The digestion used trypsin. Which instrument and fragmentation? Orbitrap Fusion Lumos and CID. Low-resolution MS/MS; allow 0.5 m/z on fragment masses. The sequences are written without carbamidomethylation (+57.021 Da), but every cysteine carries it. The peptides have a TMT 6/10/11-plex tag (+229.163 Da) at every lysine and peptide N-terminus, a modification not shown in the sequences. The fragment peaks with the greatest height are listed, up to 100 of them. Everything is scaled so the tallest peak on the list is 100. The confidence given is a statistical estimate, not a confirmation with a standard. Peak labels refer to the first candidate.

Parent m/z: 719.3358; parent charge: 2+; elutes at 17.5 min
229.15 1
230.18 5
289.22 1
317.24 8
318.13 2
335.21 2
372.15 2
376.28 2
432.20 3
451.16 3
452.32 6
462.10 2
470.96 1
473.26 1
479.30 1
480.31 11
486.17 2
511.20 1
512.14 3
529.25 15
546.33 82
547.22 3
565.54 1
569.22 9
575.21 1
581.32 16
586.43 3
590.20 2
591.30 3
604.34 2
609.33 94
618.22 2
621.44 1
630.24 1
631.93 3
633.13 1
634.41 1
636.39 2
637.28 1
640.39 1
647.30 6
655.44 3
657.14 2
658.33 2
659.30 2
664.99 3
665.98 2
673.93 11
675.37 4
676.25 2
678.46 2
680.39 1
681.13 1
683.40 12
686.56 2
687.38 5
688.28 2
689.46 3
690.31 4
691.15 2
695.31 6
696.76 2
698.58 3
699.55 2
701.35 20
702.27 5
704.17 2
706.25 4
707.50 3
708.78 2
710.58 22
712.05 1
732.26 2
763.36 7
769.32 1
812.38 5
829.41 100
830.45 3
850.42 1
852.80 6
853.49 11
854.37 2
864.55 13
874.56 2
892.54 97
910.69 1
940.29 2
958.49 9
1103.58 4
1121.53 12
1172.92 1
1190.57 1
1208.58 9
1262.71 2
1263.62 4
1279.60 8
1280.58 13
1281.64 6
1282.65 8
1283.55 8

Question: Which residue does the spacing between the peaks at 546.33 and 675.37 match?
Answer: The observed gap, 129.04, agrees with the residue mass of glutamate (E), 129.04.

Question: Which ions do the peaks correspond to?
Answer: y4 546.33 | y5 +E 675.37 | y7 +PG 829.41 | y8 +E 958.49 | y9 +Y 1121.53 | b1 +S 317.24 | b2 +Y 480.31 | b3 +E 609.33 | b4 +P 706.25 | b5 +G 763.36 | b6 +E 892.54 | b9 +PNC 1263.62 | y3-NH3 432.20 | y4-NH3 529.25 | y7-NH3 812.38 | b3-H2O 591.30 | b6-H2O 874.56 | a2 452.32 | a3 581.32 | a6 864.55 | prec-H2O++ 710.58 | y4 isotope 547.22 | y5 isotope 676.25 | y7 isotope 830.45

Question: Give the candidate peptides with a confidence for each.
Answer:
  SYEPGEPNCR, probability 99%

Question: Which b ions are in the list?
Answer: b1, b2, b3, b4, b5, b6 and b9.

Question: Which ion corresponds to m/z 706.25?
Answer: Ion b4 is the peak at m/z 706.25: the first 4 residues (SYEP), charge 1+.

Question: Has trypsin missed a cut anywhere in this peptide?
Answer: No, none.